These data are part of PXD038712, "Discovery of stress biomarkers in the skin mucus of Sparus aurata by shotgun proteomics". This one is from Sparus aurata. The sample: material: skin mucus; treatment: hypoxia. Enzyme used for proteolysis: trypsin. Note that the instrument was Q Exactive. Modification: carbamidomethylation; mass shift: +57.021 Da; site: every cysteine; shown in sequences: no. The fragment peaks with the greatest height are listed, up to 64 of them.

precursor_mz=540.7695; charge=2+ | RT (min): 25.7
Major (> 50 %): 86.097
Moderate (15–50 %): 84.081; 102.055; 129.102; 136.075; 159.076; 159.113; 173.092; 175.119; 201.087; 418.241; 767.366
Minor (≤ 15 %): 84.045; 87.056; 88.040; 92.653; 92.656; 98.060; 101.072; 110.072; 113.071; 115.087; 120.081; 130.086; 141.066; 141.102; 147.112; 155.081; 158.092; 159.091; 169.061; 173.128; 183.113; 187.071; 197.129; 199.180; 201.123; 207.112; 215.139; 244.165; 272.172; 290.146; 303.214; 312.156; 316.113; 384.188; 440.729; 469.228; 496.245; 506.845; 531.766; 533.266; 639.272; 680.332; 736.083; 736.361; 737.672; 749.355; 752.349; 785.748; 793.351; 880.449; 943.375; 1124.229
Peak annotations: y1 at 147.112, y2 at 303.214, y3 at 418.241, y4 at 533.266, y5 at 680.332, y6 at 767.366, y6(2+) at 384.188, y7 at 880.449, y7(2+) at 440.729, b2 at 201.087, y1-H2O at 129.102, y1-NH3 at 130.086, y6-H2O at 749.355, y8-H2O(2+) at 496.245, a2 at 173.092, precursor-H2O(2+) at 531.766, int. IS-CO at 173.128, int. IS-H2O at 183.113, int. IS at 201.123, E-H2O immonium at 84.045, K-NH3 immonium at 84.081, L/I immonium at 86.097, D immonium at 88.040, E immonium at 102.055, F immonium at 120.081
Plausible peptides:
1) AEISFDDRK, secure, 99%
Monoisotopic mass: 1079.5247 Da
Precursor mass error: -0.3 ppm
Explained intensity: 64%
Bonds covered: 7 of 8
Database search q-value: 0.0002
Protein: Filamin B (FLNB, A0A671XTP3)
Protein positions: 2281-2289
Protein's organism: Sparus aurata